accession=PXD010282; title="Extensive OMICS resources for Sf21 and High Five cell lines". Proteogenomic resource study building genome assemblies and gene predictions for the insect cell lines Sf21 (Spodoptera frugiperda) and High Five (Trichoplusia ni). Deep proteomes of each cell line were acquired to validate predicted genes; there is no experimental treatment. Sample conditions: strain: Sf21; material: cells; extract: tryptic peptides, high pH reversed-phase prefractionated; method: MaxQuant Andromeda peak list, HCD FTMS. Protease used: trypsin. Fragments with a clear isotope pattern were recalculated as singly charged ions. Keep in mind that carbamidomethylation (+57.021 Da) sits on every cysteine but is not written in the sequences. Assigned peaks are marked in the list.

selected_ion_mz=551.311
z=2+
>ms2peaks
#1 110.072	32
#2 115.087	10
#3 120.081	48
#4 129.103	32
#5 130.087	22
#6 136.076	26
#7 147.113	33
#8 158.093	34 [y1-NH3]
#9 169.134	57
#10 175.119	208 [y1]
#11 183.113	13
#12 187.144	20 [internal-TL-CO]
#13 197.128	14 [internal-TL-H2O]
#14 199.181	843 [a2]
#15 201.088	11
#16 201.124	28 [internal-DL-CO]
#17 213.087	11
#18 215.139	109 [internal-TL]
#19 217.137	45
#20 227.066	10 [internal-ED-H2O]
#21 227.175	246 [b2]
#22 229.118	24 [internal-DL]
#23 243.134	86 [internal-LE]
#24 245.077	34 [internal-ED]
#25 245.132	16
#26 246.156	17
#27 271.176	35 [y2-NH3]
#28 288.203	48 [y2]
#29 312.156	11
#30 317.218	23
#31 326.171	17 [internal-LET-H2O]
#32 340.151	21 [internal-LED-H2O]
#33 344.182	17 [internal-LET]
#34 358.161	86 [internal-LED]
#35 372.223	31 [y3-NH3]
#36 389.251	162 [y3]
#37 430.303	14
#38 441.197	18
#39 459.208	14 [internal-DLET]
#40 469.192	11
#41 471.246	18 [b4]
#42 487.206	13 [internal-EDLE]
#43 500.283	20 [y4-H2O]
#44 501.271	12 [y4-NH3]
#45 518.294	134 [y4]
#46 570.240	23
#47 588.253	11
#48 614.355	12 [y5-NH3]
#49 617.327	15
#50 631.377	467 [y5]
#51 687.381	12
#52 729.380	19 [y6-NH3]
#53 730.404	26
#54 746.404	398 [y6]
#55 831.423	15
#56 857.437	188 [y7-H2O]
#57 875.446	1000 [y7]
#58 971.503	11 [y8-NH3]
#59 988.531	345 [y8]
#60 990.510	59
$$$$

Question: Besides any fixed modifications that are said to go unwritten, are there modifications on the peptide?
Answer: Negative.

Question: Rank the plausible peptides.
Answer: ILEDLETLR
Assignment confidence: almost certain, 99%

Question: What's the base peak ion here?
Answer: The ion observed at m/z 875.446 is y7. It represents the last 7 residues (EDLETLR), charge 1+.